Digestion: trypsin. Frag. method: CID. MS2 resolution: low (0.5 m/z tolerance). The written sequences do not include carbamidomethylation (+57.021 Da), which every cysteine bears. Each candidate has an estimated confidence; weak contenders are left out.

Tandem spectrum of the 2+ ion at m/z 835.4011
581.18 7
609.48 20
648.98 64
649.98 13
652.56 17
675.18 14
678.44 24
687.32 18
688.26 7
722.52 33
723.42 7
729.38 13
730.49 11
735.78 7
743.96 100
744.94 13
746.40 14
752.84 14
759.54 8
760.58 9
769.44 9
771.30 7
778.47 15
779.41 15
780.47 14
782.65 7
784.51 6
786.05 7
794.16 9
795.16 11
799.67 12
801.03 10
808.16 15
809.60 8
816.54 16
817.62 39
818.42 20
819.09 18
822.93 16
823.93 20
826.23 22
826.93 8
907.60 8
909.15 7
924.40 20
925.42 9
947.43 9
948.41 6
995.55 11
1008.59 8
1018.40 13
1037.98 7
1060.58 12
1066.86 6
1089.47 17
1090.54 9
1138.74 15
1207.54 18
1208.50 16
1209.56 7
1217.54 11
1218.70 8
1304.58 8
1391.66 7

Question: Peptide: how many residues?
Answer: Residue count: 18.

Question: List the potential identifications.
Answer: WFGGNLASGGAAGASSLF [0.99]

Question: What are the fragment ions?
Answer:
924.40,y(11)
652.56,y(7)
1089.47,b(12)
746.40,b(7)
675.18,b(6)
729.38,b(7)-NH3
1018.40,b(11)
995.55,y(12)
1217.54,b(14)
925.42,y(11) isotope
1090.54,b(12) isotope
947.43,b(10)
1218.70,b(14) isotope
1304.58,b(15)
1391.66,b(16)
581.18,y(6)
948.41,b(10) isotope

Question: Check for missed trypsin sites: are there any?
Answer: The peptide contains none.